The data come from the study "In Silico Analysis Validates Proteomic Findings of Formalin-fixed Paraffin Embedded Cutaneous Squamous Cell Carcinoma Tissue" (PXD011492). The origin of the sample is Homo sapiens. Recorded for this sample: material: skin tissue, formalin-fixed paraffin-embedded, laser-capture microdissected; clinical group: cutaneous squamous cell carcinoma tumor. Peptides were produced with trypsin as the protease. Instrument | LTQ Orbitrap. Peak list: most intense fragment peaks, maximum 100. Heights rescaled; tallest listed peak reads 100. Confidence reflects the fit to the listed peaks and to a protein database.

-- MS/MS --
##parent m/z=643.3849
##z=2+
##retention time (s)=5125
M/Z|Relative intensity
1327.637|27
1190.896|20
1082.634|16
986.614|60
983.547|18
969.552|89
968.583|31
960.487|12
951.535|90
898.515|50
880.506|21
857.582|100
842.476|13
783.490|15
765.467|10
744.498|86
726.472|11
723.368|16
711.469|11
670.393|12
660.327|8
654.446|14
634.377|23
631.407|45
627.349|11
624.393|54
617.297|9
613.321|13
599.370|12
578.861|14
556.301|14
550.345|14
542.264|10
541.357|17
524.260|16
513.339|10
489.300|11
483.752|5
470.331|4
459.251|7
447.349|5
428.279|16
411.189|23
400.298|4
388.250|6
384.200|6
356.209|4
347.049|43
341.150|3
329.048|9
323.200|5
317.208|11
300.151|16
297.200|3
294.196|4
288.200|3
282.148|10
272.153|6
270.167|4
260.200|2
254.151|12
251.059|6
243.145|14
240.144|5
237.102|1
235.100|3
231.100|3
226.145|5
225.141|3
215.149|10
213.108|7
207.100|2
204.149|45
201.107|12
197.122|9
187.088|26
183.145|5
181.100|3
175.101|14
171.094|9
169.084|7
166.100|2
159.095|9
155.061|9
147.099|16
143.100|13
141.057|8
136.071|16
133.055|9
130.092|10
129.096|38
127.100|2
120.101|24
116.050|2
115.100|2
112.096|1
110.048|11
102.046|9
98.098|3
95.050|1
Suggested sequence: EGLELLK(me)TAIGK
Certainty: 0.90
Formula: C58H104N14O18; Calculated monoisotopic mass: 1284.7653 Da; Precursor mass error: -7.8 ppm; Cleavages seen: 10 of 11; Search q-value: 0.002; From protein: Alpha-enolase (ENO1, P06733); Protein's organism: Homo sapiens
Annotation: 388.250 -> y4; 489.300 -> y5; 631.407 -> y6; 744.498 -> y7; 857.582 -> y8; 986.614 -> y9; 550.345 -> y10^2+; 578.861 -> y11^2+; 300.151 -> b3; 898.515 -> b8; 969.552 -> b9; 1082.634 -> b10; 726.472 -> y7-H2O; 524.260 -> b5-H2O; 880.506 -> b8-H2O; 951.535 -> b9-H2O; 272.153 -> a3; 634.377 -> p-H2O^2+; 428.279 -> internal-LK(me)TA; 470.331 -> internal-LLK(me)T